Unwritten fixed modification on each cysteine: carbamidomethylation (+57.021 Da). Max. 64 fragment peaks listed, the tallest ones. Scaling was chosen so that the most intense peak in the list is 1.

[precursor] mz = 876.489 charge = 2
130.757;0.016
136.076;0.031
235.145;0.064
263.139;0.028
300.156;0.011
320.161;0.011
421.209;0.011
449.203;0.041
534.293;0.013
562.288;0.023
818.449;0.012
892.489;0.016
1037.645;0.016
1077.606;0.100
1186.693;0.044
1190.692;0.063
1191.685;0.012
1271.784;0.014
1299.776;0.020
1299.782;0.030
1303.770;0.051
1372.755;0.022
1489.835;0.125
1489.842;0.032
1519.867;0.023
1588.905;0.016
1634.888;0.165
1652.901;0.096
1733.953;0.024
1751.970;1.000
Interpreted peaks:
| m/z | ion |
|---|---|
| 892.489 | y8 |
| 1077.606 | y10 |
| 1190.692 | y11 |
| 1303.770 | y12 |
| 1489.835 | y14 |
| 1588.905 | y15 |
| 263.139 | b2 |
| 320.161 | b3 |
| 449.203 | b4 |
| 562.288 | b5 |
| 1186.693 | b11 |
| 1299.776 | b12 |
| 1519.867 | b14 |
| 1634.888 | b15 |
| 235.145 | a2 |
| 421.209 | a4 |
| 534.293 | a5 |
| 1271.784 | a12 |
| 1751.970 | precursor |
| 300.156 | internal GEI |
| 136.076 | Y immonium |
| 1191.685 | y11 iso1 |
Suggested sequence: YVGEIIGKRGIIGYDV
Certainty: 0.99
Molecular formula: C81H130N20O23
Calculated mass: 1750.9618 Da
Cleavages seen: 11 of 15
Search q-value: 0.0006
Source protein: ATP synthase F(0) complex subunit g, mitochondrial (ATP5MG, O75964)
Residues: 88-103
Species: Homo sapiens
Precursor neutral mass: 1750.963 Da
Residues the ladder does not order: G7-K8, R9-I11, G13-Y14

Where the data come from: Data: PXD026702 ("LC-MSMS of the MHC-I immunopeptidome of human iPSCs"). Sample source (organism): Homo sapiens. The sample: strain: Fibro-iPSC; material: cells; treatment: untreated; extract: MHC class I immunoprecipitation (W6/32). The peptides went into the measurement without being digested by a protease. Analysis was carried out on Q Exactive HF.